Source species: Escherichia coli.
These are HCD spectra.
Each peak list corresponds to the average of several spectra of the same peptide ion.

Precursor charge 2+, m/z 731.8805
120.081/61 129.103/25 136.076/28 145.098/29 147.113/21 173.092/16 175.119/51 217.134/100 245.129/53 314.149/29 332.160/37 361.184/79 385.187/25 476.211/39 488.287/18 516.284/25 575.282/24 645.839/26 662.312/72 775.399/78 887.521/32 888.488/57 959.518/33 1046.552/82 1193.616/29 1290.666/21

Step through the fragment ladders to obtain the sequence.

The precursor sits at m/z 731.8805 with charge 2+, so the neutral mass is 1461.746 Da.

From a start of water plus a proton (19.018), the y ions read from the C-terminal end:
y1 175.119: +156.101 = R
y? 361.184: +186.065 = a gap (could be W, or A + D, or E + G, in either order)
y? 476.211: +115.027 = a mass that would fit D
y? 662.312: +186.101 = a gap (could be S + V, in either order)
y? 775.399: +113.087 = L/I
y? 959.518: +184.119 = a gap (could be A + L/I, in either order)
y? 1046.552: +87.034 = S
y? 1193.616: +147.064 = F
y? 1290.666: +97.050 = P
Subtract the last y ion from the whole peptide (MH+): 172.09 = a gap (could be A + T, in either order)

The b ions, taken from the N-terminus, build up from a proton (1.007):
b2 173.092: +172.085 = a gap (could be A + T, in either order)
b? 575.282: +402.190 = an unresolved gap
b? 888.488: +313.206 = an unresolved gap

Between the cleavages of b 575.282 and y 959.518, by the precursor mass: 71.04 = A
Between the cleavages of b 575.282 and y 775.399, by the precursor mass: 113.08 = L/I
Between the cleavages of b 888.488 and y 662.312, by the precursor mass: 87.04 = S
Between the cleavages of b 888.488 and y 476.211, by the precursor mass: 99.06 = V

Partial sequence: {172.085}PFSALLSV{115.027}{186.065}R. I and L are not distinguished.

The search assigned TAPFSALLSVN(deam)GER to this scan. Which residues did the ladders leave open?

172.085 = TA (calculated 172.085)
115.027 = N(deam) (calculated 115.027)
186.065 = GE (calculated 186.064)
The whole peptide comes to 1461.746 Da, against 1461.746 measured.

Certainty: 99%
Fragment annotation: 120.081 -> F immonium, 145.098 -> a2, 173.092 -> b2, 175.119 -> y1, 217.134 -> internal PF-CO, 245.129 -> internal PF, 314.149 -> internal PFS-H2O, 332.160 -> internal PFS, 361.184 -> y3, 476.211 -> y4, 516.284 -> internal PFSAL, 575.282 -> b6, 645.839 -> y12^2+, 662.312 -> y6, 775.399 -> y7, 888.488 -> b9, 959.518 -> y9, 1046.552 -> y10, 1193.616 -> y11, 1290.666 -> y12